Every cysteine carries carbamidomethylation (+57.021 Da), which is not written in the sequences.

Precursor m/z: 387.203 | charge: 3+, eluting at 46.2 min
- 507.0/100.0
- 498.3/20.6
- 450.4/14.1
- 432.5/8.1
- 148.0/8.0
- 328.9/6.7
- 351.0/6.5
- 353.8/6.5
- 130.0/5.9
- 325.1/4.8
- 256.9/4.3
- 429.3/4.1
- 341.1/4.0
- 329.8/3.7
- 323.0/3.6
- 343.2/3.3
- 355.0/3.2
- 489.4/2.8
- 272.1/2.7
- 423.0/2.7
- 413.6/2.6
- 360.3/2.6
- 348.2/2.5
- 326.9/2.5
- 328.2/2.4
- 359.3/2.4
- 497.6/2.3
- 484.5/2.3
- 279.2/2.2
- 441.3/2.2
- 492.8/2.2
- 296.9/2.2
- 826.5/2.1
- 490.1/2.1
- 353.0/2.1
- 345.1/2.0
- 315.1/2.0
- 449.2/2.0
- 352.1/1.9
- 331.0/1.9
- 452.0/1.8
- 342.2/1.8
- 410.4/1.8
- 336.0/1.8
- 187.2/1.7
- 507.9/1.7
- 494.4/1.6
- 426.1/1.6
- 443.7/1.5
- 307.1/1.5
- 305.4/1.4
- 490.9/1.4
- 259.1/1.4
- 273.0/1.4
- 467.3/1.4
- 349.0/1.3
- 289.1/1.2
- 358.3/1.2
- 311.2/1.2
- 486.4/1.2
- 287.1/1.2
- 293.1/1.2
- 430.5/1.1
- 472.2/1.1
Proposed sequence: DAKNKLNDLE
Posterior probability: 99%
Formula: C48H82N14O19; Calculated monoisotopic mass: 1158.5881 Da; Explained intensity: 46%; Bond coverage: 4 of 9; Species: Homo sapiens; Precursor neutral mass: 1158.587 Da
Fragment matches: 148.0 = y1, 429.3 = b4, 279.2 = b5^2, 450.4 = b8^2, 507.0 = b9^2, 130.0 = y1-H2O, 430.5 = b4+i

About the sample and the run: The sample was sourced from Schizosaccharomyces pombe OY26. Experimental condition: strain: oy26; material: whole cell lysate; extract: in-gel digest with AspN. Enzymatic digestion was performed using Asp-N. Acquired on LTQ Orbitrap Elite with CID. Fragments were measured at unit resolution, so match them within 0.5 m/z.